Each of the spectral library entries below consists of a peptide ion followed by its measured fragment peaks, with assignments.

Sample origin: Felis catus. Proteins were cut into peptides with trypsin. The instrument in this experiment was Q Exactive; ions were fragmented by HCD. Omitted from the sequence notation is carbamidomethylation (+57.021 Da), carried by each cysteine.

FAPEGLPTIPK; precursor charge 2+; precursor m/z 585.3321
(110.071 61)
(120.081 500) imm F
(129.102 139) y_1-H2O
(147.113 136) y_1
(181.097 24) int PT-H2O
(191.118 343) a_2
(199.108 311) int PT
(210.025 44)
(219.113 99) b_2
(226.155 142) y_2-H2O
(227.102 325) int PE
(244.165 999) y_2
(284.124 182) int PEG
(294.180 59) int LPT-H2O
(312.192 47) int LPT
(351.202 23)
(369.213 205) int GLPT
(379.671 20)
(397.208 267) int PEGL
(464.288 82)
(467.272 59) y_9-H2O²⁺
(476.208 20)
(476.279 932) y_9²⁺
(482.295 23)
(555.351 318) y_5
(577.301 93)
(593.331 19)
(595.309 70) int PEGLPT
(611.340 39)
(623.797 136)
(662.387 24)
(680.398 108)
(690.384 127)
(708.392 127)
(725.454 355) y_7
(836.476 21)
(847.431 44)
(854.499 239) y_8
(951.555 143) y_9
(994.497 19)
Conf.: secure, 99%

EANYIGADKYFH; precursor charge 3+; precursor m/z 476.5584
(101.071 103) int GA-CO
(102.055 75) a_1
(110.072 290) imm H
(129.066 92) int GA
(129.102 215)
(136.076 999) imm Y
(155.081 535)
(156.077 665) y_1
(173.092 187) a_2
(183.076 319) b_2-H2O
(186.088 70) int AN
(207.112 119)
(226.118 84)
(233.092 116)
(244.130 85) int DK
(249.160 247)
(250.118 301) int NY-CO
(252.097 76)
(261.087 122)
(278.113 131) int NY
(297.119 432) b_3-H2O
(303.145 153) y_2
(346.176 114)
(355.168 124) y_5²⁺
(390.688 100) y_6²⁺
(391.192 101) y_6²⁺ 13C
(415.159 92)
(419.198 678) y_7²⁺
(432.188 71)
(460.179 67) b_4-H2O
(466.208 173) y_3
(517.238 69)
(528.245 150)
(535.251 99)
(594.302 89) y_4
(605.780 63) y_10-NH3²⁺
(682.317 154)
(693.343 70)
(709.331 120) y_5
(837.388 357) y_7
Conf.: secure, 99%

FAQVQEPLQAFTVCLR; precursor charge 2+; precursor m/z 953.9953
(101.071 434) imm Q
(120.081 284) imm F
(126.055 78)
(129.102 121)
(136.076 136)
(138.055 99)
(159.091 83)
(173.128 257) int TV-CO
(175.119 143) y_1
(191.117 86) a_2
(200.103 124) int AQ
(200.139 98) int QV-CO
(201.123 194) int TV
(204.087 98)
(210.025 104)
(219.113 110) b_2
(228.134 174) int QV
(233.128 154)
(258.108 88) int QE
(261.122 79)
(332.159 49)
(339.167 75)
(347.171 703) b_3
(446.239 130) b_4
(448.232 130) y_3
(547.304 72) y_4
(575.281 82)
(648.349 121) y_5
(686.318 95) b_6-NH3
(703.343 131) b_6
(795.418 170) y_6
(863.433 89)
(866.451 120) y_7
(872.369 158)
(936.362 313)
(994.506 102) y_8
(1164.586 49)
(1204.652 999) y_10
(1333.686 226) y_11
(1461.741 203) y_12
Conf.: secure, 99%

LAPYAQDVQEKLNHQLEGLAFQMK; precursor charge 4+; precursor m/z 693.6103
(101.071 227) imm Q
(110.072 102) imm H
(120.081 268) imm F
(129.102 219) y_1-H2O
(130.086 95) y_1-NH3
(136.076 239) imm Y
(147.113 168) y_1
(157.133 692) a_2
(185.128 369) b_2
(233.128 999)
(261.123 445) y_2-NH3
(278.153 200) y_2
(332.160 203) int APY
(406.213 97) y_3
(419.245 131)
(480.913 196)
(517.923 249)
(553.281 183) y_4
(575.245 282) int PYAQD
(624.317 258) y_5
(643.326 115)
(643.574 175)
(643.824 158)
(646.324 171)
(647.580 322) y_22⁴⁺
(647.830 400) y_22⁴⁺ 13C
(648.080 417) y_22⁴⁺ 13C2
(712.351 145)
(738.409 126)
(776.397 255) y_20³⁺
(794.422 356) y_7
(830.752 165) y_21³⁺
(863.104 163) y_22³⁺
(863.439 282) y_22³⁺ 13C
(923.465 318) y_8
(1018.510 127)
(1036.548 330) y_9
(1064.548 123) y_18²⁺
(1075.529 166)
(1164.598 185) y_10
Conf.: secure, 99%